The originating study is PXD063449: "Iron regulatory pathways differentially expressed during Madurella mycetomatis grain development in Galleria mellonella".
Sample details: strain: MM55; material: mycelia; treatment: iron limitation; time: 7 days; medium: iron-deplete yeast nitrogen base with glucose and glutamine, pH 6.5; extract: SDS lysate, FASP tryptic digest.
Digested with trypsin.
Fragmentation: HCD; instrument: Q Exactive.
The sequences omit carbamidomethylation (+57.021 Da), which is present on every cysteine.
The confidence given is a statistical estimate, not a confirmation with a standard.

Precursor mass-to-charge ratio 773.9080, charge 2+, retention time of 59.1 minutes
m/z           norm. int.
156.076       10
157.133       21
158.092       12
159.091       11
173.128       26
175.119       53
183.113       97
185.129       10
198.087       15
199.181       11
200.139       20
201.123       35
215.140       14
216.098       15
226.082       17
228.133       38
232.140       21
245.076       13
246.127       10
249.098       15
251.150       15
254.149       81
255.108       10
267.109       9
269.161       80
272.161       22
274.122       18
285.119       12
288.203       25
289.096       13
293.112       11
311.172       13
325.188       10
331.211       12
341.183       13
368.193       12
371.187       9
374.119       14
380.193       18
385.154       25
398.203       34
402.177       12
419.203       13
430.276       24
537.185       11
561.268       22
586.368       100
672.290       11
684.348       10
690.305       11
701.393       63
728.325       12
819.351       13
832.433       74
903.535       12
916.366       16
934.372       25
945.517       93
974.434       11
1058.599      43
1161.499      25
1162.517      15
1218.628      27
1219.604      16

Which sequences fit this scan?
LSQCLLMDGVVVGR (0.99)

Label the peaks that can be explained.
158.092 [y1-NH3+] | 173.128 [a2+] | 175.119 [y1+] | 183.113 [b2-H2O+] | 198.087 [SQ-H2O internal] | 201.123 [b2+] | 216.098 [SQ internal] | 232.140 [y2+] | 246.127 [CL-CO internal] | 274.122 [CL internal] | 289.096 [QC internal] | 311.172 [b3-H2O+] | 331.211 [y3+] | 402.177 [QCL internal] | 430.276 [y4+] | 586.368 [y6+] | 701.393 [y7+] | 832.433 [y8+] | 945.517 [y9+] | 1058.599 [y10+] | 1218.628 [y11+]

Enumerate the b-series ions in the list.
b2.